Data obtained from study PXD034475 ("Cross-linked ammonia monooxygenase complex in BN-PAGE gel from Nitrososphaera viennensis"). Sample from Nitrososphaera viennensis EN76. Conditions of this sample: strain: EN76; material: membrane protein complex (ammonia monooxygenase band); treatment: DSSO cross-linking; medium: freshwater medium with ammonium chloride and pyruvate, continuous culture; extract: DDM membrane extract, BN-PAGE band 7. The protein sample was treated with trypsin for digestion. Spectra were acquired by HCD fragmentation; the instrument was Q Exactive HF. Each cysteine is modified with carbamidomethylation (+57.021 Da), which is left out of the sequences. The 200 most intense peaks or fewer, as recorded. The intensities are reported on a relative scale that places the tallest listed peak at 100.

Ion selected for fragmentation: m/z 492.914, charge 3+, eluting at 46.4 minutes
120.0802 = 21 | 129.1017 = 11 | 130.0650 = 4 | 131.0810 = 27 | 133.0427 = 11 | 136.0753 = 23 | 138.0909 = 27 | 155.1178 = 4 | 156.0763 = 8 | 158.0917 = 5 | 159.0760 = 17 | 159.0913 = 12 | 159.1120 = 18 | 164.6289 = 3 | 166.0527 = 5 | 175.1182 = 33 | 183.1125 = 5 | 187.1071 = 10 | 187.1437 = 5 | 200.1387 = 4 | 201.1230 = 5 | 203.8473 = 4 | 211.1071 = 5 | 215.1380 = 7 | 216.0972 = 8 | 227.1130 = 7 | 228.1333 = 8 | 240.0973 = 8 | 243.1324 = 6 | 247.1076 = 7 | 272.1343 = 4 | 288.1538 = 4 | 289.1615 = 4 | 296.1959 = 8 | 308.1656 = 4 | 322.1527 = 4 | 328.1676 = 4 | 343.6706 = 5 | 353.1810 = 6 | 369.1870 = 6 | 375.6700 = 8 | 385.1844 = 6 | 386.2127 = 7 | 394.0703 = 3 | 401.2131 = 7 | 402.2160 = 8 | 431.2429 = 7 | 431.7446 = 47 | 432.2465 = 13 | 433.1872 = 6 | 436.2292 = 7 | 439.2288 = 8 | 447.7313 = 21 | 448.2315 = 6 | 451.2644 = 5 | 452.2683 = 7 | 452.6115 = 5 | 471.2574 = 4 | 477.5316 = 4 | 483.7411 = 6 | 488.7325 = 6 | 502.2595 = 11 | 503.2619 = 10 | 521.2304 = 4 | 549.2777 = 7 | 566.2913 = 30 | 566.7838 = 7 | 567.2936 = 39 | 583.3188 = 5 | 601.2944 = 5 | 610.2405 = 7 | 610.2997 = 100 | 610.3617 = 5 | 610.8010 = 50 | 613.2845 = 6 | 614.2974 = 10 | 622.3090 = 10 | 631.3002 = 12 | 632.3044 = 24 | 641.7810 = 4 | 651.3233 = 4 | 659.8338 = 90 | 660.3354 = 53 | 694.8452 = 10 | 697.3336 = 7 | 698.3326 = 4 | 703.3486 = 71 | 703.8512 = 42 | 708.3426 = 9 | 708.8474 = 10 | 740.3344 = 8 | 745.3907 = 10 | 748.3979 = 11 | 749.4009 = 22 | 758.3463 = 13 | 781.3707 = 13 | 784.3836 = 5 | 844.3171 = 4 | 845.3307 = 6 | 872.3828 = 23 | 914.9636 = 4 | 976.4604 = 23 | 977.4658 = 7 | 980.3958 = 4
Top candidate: ASVSRPQEWFNR (confidence 0.99)
Mods: none
Elemental formula: C65H97N21O19
Cleavages seen: 9 of 11
Protein: Putative FAD/NAD(P)-binding oxidoreductase (NVIE_007970, A0A060HP89)
Residues: 189-200
Observed mass: 1475.720 Da
Order not shown by the fragments: P6-E8
Identified fragments: 120.0802 [imm F] | 131.0810 [a2] | 158.0917 [y1-NH3] | 159.0760 [b2] | 159.0913 [imm W] | 175.1182 [y1] | 272.1343 [y2-NH3] | 289.1615 [y2] | 436.2292 [y3] | 488.7325 [y7++] | 566.7838 [y8++] | 601.2944 [y9-H2O++] | 610.2997 [y9++] | 610.8010 [y9++ iso1] | 622.3090 [y4] | 651.3233 [y10-NH3++] | 659.8338 [y10++] | 660.3354 [y10++ iso1] | 703.3486 [y11++] | 703.8512 [y11++ iso1] | 976.4604 [y7] | 977.4658 [y7 iso1]